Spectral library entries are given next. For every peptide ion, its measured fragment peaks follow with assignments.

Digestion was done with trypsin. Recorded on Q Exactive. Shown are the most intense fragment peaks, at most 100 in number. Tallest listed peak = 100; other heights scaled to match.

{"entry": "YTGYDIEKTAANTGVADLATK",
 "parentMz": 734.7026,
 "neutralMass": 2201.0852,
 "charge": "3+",
 "ms2": [[107.825,3],[109.029,11],[127.039,13],[129.102,29,"y1-H2O"],[130.086,4,"y1-NH3"],[136.076,100,"imm. Y"],[147.113,5,"y1"],[157.098,3,"internal GV"],[187.060,6],[187.144,11],[192.102,57],[193.097,4,"internal GY-CO"],[201.123,7,"internal DI-CO"],[205.070,5],[221.092,5,"internal GY"],[229.119,4,"internal DI"],[237.123,49,"a2"],[240.134,12,"internal EK-H2O"],[247.107,14,"b2-H2O"],[248.161,20,"y2"],[249.160,3],[258.143,3,"internal EK"],[265.117,22,"b2"],[301.188,4,"y3-H2O"],[304.129,17,"b3-H2O"],[305.128,4],[319.197,15,"y3"],[322.139,5,"b3"],[336.118,21,"internal GYD"],[421.204,5],[422.147,4],[432.279,19,"y4"],[521.149,4],[618.348,22,"y6"],[619.343,5],[652.373,5],[699.425,13],[717.422,5,"y7"],[725.450,16],[774.432,26,"y8"],[864.455,7],[875.475,5,"y9"],[989.521,6,"y10"],[1060.555,6,"y11"],[1131.592,10,"y12"],[1215.595,4],[1216.603,5],[1232.628,19,"y13"]]}
Confidence in the match: 0.99

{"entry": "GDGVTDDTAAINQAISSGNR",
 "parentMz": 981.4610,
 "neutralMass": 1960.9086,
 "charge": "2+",
 "ms2": [[125.217,15],[129.103,20],[133.986,16],[136.062,29],[152.057,48],[230.077,38,"b3"],[283.139,50],[301.151,21],[349.749,15],[520.247,93,"y5"],[607.268,15],[704.370,37,"y7"],[832.433,25,"y8"],[841.006,17],[851.709,18],[946.467,100,"y9"],[1059.558,88,"y10"],[1130.592,64,"y11"],[1131.612,19],[1201.622,55,"y12"],[1302.672,51,"y13"],[1507.183,23],[1532.724,28,"y15"],[1633.773,48,"y16"]]}
Confidence in the match: 0.99